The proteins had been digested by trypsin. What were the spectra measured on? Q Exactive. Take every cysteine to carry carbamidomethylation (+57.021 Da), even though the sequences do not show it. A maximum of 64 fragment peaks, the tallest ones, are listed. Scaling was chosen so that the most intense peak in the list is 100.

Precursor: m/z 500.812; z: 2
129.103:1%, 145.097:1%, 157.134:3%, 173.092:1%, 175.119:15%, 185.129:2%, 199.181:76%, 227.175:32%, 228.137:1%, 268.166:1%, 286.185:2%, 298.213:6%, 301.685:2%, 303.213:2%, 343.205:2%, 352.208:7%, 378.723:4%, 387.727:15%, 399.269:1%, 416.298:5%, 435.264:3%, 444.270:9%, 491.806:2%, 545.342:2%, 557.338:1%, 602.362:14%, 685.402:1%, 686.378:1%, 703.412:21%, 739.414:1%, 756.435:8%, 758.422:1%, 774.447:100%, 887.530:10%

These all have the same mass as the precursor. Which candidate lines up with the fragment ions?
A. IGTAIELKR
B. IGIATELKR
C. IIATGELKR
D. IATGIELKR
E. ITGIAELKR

Choice C, IIATGELKR. Per candidate, the matched b and y ions number 6 for A, 6 for B, 14 for C, 7 for D and 6 for E.

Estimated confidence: 0.99
Annotated peaks: 145.10 is internal AT-CO | 157.13 is internal IA-CO | 173.09 is internal AT | 175.12 is y1 | 185.13 is internal IA | 199.18 is a2 | 227.18 is b2 | 286.19 is y2-NH3 | 298.21 is b3 | 301.69 is y5^2 | 303.21 is y2 | 343.21 is y6-H2O^2 | 352.21 is y6^2 | 378.72 is y7-H2O^2 | 387.73 is y7^2 | 399.27 is y3-NH3 | 416.30 is y3 | 435.26 is y8-H2O^2 | 444.27 is y8^2 | 491.81 is precursor-H2O^2 | 545.34 is y4 | 602.36 is y5 | 685.40 is y6-H2O | 686.38 is y6-NH3 | 703.41 is y6 | 756.44 is y7-H2O | 774.45 is y7 | 887.53 is y8